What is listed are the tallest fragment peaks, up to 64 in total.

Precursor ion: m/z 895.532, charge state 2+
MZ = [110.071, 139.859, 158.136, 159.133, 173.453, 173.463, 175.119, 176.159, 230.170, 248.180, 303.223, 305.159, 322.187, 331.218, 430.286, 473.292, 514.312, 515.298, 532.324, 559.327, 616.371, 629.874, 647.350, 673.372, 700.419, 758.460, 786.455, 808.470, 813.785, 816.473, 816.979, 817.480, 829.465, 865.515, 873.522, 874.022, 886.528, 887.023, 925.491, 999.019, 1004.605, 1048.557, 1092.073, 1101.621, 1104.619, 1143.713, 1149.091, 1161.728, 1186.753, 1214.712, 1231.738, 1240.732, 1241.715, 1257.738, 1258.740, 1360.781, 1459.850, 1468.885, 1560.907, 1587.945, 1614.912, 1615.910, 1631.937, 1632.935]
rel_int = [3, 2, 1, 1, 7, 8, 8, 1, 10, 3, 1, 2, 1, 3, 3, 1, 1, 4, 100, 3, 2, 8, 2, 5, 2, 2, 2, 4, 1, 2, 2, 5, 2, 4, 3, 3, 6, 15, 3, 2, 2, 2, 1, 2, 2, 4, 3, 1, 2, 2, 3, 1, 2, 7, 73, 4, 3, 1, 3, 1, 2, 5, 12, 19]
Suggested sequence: (tmt)-TVENIK(tmt)DPLFR, 99%
Modified residues: a TMT 6/10/11-plex tag on the N-terminus and a TMT 6/10/11-plex tag on K6; Calculated monoisotopic mass: 1789.0504 Da; Share of listed intensity explained: 71%; Bond coverage: 9 of 10; Observed mass: 1789.049 Da; Residues the ladder does not order: P8-L9
What each peak is: 175.119 = y1; 230.170 = cleaved tag; 303.223 = a1; 305.159 = y2-NH3; 322.187 = y2; 331.218 = b1; 430.286 = b2; 473.292 = internal K(tmt)D; 514.312 = y4-H2O; 515.298 = y4-NH3; 532.324 = y4; 559.327 = b3; 616.371 = y8^2; 629.874 = b7^2; 647.350 = y5; 673.372 = b4; 700.419 = internal NIK(tmt)D; 758.460 = a5; 786.455 = b5; 808.470 = b10^2; 886.528 = parent-H2O^2; 887.023 = parent-NH3^2; 1004.605 = y6; 1143.713 = b6; 1214.712 = y8-NH3; 1231.738 = y8; 1240.732 = b7-H2O; 1241.715 = b7-NH3; 1258.740 = b7; 1360.781 = y9; 1459.850 = y10; 1468.885 = b9

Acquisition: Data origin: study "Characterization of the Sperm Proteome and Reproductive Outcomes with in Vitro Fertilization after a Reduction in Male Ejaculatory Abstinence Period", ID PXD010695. The sample was prepared from Homo sapiens. Experimental condition: material: sperm from semen; clinical group: normal. Enzyme: trypsin. Instrument used: Orbitrap Fusion. Fragmentation used: HCD.